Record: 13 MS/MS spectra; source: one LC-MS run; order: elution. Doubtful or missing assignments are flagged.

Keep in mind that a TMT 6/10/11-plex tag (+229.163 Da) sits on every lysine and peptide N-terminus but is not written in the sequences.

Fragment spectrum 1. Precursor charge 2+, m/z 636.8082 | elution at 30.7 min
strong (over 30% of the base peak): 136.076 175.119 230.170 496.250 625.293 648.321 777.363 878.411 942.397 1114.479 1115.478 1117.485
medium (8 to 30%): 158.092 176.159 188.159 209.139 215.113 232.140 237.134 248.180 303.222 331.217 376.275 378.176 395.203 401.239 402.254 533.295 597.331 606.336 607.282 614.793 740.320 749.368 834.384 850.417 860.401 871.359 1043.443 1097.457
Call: TAMDETYGR, probability 99%
Molecular formula: C50[13C]4H86N13[15N]O19S
Precursor mass error: -0.0 ppm
Cleavages seen: 8 of 8
Peak assignments:
175.119 y1
232.140 y2
395.203 y3
496.250 y4
625.293 y5
740.320 y6
871.359 y7
942.397 y8
331.217 b1
402.254 b2
533.295 b3
648.321 b4
777.363 b5
878.411 b6
158.092 y1-NH3
215.113 y2-NH3
378.176 y3-NH3
607.282 y5-H2O
860.401 b6-H2O
303.222 a1
749.368 a5
850.417 a6
136.076 imm(Y)
230.170 tag ion

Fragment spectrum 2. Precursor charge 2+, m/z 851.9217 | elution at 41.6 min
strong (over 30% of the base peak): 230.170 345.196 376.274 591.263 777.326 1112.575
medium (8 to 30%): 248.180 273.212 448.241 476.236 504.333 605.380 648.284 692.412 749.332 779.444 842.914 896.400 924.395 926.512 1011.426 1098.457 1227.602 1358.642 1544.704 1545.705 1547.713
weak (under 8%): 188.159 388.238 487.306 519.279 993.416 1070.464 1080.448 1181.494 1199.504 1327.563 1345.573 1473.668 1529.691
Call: DMDGEFSSTQK, probability 99%
Molecular formula: C66[13C]8H117N15[15N]2O26S
Precursor mass error: +0.2 ppm
Cleavages seen: 10 of 10
Peak assignments:
376.274 y1
504.333 y2
605.380 y3
692.412 y4
779.444 y5
926.512 y6
1112.575 y8
1227.602 y9
1358.642 y10
345.196 b1
476.236 b2
591.263 b3
648.284 b4
777.326 b5
924.395 b6
1011.426 b7
1098.457 b8
1199.504 b9
1327.563 b10
487.306 y2-NH3
519.279 y7-H2O++
993.416 b7-H2O
1080.448 b8-H2O
1181.494 b9-H2O
448.241 a2
749.332 a5
896.400 a6
1070.464 a8
842.914 p-H2O++
230.170 tag ion

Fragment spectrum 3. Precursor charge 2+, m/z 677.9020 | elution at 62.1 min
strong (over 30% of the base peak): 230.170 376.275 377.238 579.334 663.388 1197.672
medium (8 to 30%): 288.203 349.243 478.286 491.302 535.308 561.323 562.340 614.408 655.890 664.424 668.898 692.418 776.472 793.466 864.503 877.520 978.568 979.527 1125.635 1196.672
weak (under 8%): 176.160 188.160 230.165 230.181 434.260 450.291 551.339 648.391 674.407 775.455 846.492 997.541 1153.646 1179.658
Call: FTTITADK, probability 99%
Molecular formula: C56[13C]8H105N11[15N]2O18
Precursor mass error: -1.1 ppm
Cleavages seen: 7 of 7
Peak assignments:
376.275 y1
491.302 y2
562.340 y3
663.388 y4
776.472 y5
877.520 y6
978.568 y7
377.238 b1
478.286 b2
579.334 b3
692.418 b4
793.466 b5
864.503 b6
979.527 b7
561.323 b3-H2O
674.407 b4-H2O
775.455 b5-H2O
846.492 b6-H2O
349.243 a1
450.291 a2
551.339 a3
664.424 a4
668.898 p-H2O++
230.170 tag ion

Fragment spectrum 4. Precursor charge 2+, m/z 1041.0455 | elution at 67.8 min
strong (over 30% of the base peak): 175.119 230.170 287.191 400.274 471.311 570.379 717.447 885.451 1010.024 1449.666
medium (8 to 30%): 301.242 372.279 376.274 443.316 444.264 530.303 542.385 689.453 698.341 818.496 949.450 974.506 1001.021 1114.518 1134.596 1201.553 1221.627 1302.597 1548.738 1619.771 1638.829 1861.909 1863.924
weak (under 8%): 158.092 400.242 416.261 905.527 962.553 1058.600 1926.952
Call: VDGQEHELQELAQISR, probability 60%
Peak assignments:
175.119 y1
444.264 b2
158.092 y1-NH3
301.242 a1
230.170 tag ion
Likely co-fragmented peptide: GLAVFTSGGDSQGM[Oxidation]NAAVR, charge 2, m/z 1042.02; its peaks: b2 400.274, y4 416.261, b3 471.311, y5 530.303, b4 570.379, b5 717.447, b6 818.496, b7 905.527, y9 949.450, b8 962.553, b10 1134.596, b11 1221.627

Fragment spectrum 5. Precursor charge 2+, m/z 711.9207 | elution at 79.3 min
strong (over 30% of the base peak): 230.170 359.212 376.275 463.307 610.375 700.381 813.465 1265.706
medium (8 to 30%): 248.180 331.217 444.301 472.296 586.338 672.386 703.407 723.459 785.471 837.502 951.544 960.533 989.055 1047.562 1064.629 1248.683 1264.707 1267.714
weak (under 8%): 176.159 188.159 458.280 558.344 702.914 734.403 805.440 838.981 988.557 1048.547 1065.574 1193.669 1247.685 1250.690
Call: ELNNIFSK, probability 99%
Molecular formula: C59[13C]8H109N13[15N]2O18
Precursor mass error: -1.1 ppm
Cleavages seen: 7 of 7
Peak assignments:
376.275 y1
463.307 y2
610.375 y3
723.459 y4
837.502 y5
951.544 y6
1064.629 y7
359.212 b1
472.296 b2
586.338 b3
700.381 b4
813.465 b5
960.533 b6
1047.562 b7
331.217 a1
444.301 a2
558.344 a3
672.386 a4
785.471 a5
702.914 p-H2O++
703.407 p-NH3++
230.170 tag ion

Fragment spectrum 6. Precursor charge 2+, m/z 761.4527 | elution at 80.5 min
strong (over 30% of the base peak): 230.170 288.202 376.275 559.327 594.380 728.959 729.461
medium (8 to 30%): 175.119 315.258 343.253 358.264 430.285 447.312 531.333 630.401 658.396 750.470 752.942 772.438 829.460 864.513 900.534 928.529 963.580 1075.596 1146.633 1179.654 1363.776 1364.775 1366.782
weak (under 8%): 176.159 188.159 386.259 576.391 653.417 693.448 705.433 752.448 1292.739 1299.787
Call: LSEVNGVFAK, probability 99%
Molecular formula: C64[13C]8H118N14[15N]2O19
Precursor mass error: -3.9 ppm
Cleavages seen: 9 of 9
Peak assignments:
376.275 y1
447.312 y2
594.380 y3
693.448 y4
750.470 y5
864.513 y6
963.580 y7
1179.654 y9
343.253 b1
430.285 b2
559.327 b3
658.396 b4
772.438 b5
829.460 b6
928.529 b7
1075.596 b8
1146.633 b9
358.264 y1-H2O
315.258 a1
531.333 a3
630.401 a4
900.534 a7
752.448 p-H2O++
752.942 p-NH3++
230.170 tag ion

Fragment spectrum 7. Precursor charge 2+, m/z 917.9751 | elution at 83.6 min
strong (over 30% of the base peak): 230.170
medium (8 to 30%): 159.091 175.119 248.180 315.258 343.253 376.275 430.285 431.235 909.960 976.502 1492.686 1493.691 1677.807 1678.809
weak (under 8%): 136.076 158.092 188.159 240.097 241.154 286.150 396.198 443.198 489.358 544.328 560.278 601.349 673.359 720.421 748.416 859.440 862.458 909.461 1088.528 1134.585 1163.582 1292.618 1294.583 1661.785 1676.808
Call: ISNGFNNWLEQQR, probability 99%
Molecular formula: C78[13C]4H124N23[15N]O24
Precursor mass error: +1.7 ppm
Cleavages seen: 11 of 12
Peak assignments:
175.119 y1
431.235 y3
560.278 y4
673.359 y5
859.440 y6
1492.686 y12
343.253 b1
430.285 b2
544.328 b3
601.349 b4
748.416 b5
862.458 b6
976.502 b7
158.092 y1-NH3
286.150 y2-NH3
315.258 a1
720.421 a5
909.461 p-NH3++
159.091 imm(W)
230.170 tag ion
909.960 p-NH3++ isotope
1493.691 y12 isotope

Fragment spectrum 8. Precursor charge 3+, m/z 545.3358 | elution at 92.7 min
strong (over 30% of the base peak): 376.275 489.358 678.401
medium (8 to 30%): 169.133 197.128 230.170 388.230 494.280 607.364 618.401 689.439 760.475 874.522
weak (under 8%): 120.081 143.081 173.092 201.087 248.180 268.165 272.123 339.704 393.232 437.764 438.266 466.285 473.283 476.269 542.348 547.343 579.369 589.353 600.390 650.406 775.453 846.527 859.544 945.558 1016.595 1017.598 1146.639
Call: YTLAPVAAELK, probability 99%
Molecular formula: C71[13C]8H130N14[15N]2O20
Precursor mass error: -0.0 ppm
Cleavages seen: 10 of 10
Peak assignments:
376.275 y1
489.358 y2
618.401 y3
689.439 y4
760.475 y5
859.544 y6
393.232 b1
494.280 b2
607.364 b3
678.401 b4
775.453 b5
874.522 b6
945.558 b7
1016.595 b8
600.390 y3-H2O
476.269 b2-H2O
589.353 b3-H2O
466.285 a2
579.369 a3
650.406 a4
846.527 a6
143.081 int. AA
169.133 int. PV-CO
173.092 int. AE-CO
197.128 int. PV
201.087 int. AE
268.165 int. APV
272.123 int. AAE
230.170 tag ion

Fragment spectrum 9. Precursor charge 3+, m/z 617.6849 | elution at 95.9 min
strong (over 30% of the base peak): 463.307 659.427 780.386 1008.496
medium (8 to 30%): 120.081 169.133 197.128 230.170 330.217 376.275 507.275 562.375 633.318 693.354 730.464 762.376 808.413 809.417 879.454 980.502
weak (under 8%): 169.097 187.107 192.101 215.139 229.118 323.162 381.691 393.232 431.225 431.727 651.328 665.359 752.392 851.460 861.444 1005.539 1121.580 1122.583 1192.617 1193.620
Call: YNWSVEIAPVSK, probability 99%
Molecular formula: C81[13C]8H137N17[15N]2O23
Precursor mass error: -0.8 ppm
Cleavages seen: 11 of 11
Peak assignments:
376.275 y1
463.307 y2
562.375 y3
659.427 y4
330.217 y4++
730.464 y5
393.232 b1
507.275 b2
693.354 b3
780.386 b4
879.454 b5
1008.496 b6
1121.580 b7
1192.617 b8
762.376 b4-H2O
861.444 b5-H2O
665.359 a3
752.392 a4
851.460 a5
980.502 a6
169.097 int. AP
169.133 int. PV-CO
187.107 int. SV
197.128 int. PV
229.118 int. VE
230.170 tag ion
1122.583 b7 isotope
1193.620 b8 isotope

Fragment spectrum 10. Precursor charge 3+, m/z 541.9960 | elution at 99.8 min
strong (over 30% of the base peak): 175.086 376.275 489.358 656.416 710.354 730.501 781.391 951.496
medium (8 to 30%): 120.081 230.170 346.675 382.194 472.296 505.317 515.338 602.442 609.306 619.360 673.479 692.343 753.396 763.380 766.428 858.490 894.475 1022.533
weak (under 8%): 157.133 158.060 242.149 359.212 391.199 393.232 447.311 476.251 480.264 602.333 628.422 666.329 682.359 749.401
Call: YSETAIGALLK, probability 99%
Molecular formula: C69[13C]8H128N14[15N]2O21
Precursor mass error: +0.8 ppm
Cleavages seen: 10 of 10
Peak assignments:
376.275 y1
489.358 y2
602.442 y3
673.479 y4
730.501 y5
393.232 b1
480.264 b2
609.306 b3
710.354 b4
781.391 b5
894.475 b6
951.496 b7
1022.533 b8
692.343 b4-H2O
763.380 b5-H2O
682.359 a4
753.396 a5
242.149 int. AIG
230.170 tag ion

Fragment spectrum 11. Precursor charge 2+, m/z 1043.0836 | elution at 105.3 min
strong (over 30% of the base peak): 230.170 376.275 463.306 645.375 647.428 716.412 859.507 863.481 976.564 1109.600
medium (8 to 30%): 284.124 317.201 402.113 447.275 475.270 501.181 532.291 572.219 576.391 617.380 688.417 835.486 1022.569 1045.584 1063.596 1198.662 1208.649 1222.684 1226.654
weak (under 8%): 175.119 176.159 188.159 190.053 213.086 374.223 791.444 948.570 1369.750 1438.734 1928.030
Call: SGTGLAFISYPDAISK, probability 99%
Molecular formula: C90[13C]8H155N19[15N]2O28
Precursor mass error: -1.6 ppm
Cleavages seen: 14 of 15
Peak assignments:
376.275 y1
463.306 y2
576.391 y3
647.428 y4
859.507 y6
1022.569 y7
1109.600 y8
1222.684 y9
1369.750 y10
317.201 b1
374.223 b2
475.270 b3
532.291 b4
645.375 b5
716.412 b6
863.481 b7
976.564 b8
1063.596 b9
1226.654 b10
1438.734 b12
1045.584 b9-H2O
1208.649 b10-H2O
447.275 a3
617.380 a5
688.417 a6
835.486 a7
948.570 a8
1198.662 a10
213.086 int. PD
284.124 int. PDA
230.170 tag ion

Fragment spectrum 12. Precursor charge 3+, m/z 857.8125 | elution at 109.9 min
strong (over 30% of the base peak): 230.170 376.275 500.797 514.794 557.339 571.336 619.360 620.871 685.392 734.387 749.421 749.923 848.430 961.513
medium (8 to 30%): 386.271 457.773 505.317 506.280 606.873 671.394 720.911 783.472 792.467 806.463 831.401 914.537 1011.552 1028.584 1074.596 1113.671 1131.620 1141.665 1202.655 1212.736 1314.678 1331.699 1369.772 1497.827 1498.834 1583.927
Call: RFPGLNNLVEAGLLNDNEK, probability 99%
Molecular formula: C108[13C]8H189N29[15N]2O34
Precursor mass error: -2.5 ppm
Cleavages seen: 14 of 18
Peak assignments:
376.275 y1
505.317 y2
619.360 y3
734.387 y4
848.430 y5
961.513 y6
1074.596 y7
1131.620 y8
1202.655 y9
1331.699 y10
386.271 b1
914.537 b6
457.773 b6++
1028.584 b7
514.794 b7++
1141.665 b8
571.336 b8++
620.871 b9++
1369.772 b10
685.392 b10++
720.911 b11++
1497.827 b12
749.421 b12++
831.401 y5-NH3
1314.678 y10-NH3
783.472 b5-NH3
1011.552 b7-NH3
506.280 b7-NH3++
1113.671 a8
230.170 tag ion
749.923 b12++ isotope
1498.834 b12 isotope

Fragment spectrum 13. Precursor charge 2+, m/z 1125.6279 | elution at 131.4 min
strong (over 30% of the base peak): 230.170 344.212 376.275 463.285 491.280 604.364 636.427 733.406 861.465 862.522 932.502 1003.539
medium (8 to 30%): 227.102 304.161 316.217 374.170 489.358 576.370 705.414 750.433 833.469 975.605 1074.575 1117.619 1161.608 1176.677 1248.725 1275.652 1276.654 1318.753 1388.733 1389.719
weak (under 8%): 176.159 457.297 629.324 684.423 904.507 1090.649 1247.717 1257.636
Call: NFLEQAAASNLPEFLK, probability 99%
Molecular formula: C98[13C]8H166N22[15N]2O29
Precursor mass error: -2.2 ppm
Cleavages seen: 14 of 15
Peak assignments:
376.275 y1
489.358 y2
636.427 y3
862.522 y5
975.605 y6
1176.677 y8
1247.717 y9
1318.753 y10
344.212 b1
491.280 b2
604.364 b3
733.406 b4
861.465 b5
932.502 b6
1003.539 b7
1074.575 b8
1161.608 b9
1275.652 b10
1388.733 b11
1257.636 b10-H2O
316.217 a1
463.285 a2
576.370 a3
705.414 a4
833.469 a5
904.507 a6
227.102 int. PE
374.170 int. PEF
230.170 tag ion
1248.725 y9 isotope
1276.654 b10 isotope

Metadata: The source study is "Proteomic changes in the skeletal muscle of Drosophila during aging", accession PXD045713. Species of origin: Drosophila melanogaster. Sample conditions: run type: fraction series; strain: w1118; material: thorax (skeletal muscle), male; mixed conditions: age 1 week and 8 weeks; fraction: 2. Enzyme used for proteolysis: trypsin. MS2 spectra: HCD, acquired on Orbitrap Fusion.